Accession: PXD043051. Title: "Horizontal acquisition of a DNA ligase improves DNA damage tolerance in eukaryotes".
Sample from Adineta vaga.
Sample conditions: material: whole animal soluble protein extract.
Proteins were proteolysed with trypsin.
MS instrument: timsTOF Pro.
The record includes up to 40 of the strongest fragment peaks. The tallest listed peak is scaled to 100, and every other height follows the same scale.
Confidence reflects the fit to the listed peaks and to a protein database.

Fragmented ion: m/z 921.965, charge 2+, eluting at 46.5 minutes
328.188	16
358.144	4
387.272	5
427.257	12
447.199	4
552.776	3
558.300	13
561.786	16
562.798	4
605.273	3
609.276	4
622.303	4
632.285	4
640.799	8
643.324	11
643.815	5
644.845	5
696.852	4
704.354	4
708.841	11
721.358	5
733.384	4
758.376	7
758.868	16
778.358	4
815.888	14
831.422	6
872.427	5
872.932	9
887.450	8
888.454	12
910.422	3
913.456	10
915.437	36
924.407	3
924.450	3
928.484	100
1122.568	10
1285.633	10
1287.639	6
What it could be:
#1 VIDVMYH[+57.0215]PSNNELVR - fairly confident
Mods: carbamidomethylation on H7 | Calculated mass: 1841.9094 Da | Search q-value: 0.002 | Precursor neutral mass: 1841.915 Da | Residues the ladder does not order: S9-E12, L13-R15
Annotated peaks: 928.484 is y_8, 915.437 is b_7, 561.786 is y_9^2, 328.188 is b_3, 815.888 is y_13^2, 558.300 is b_5, 427.257 is b_4, 643.324 is y_10^2, 708.841 is y_11^2, 1122.568 is y_9, 1285.633 is y_10, 913.456 is parent-17^2, 872.932 is y_14^2 isotope, 887.450 is a_7, 758.376 is y_12^2, 831.422 is y_7, 387.272 is y_3, 721.358 is b_6, 872.427 is y_14^2, 552.776 is y_9-18^2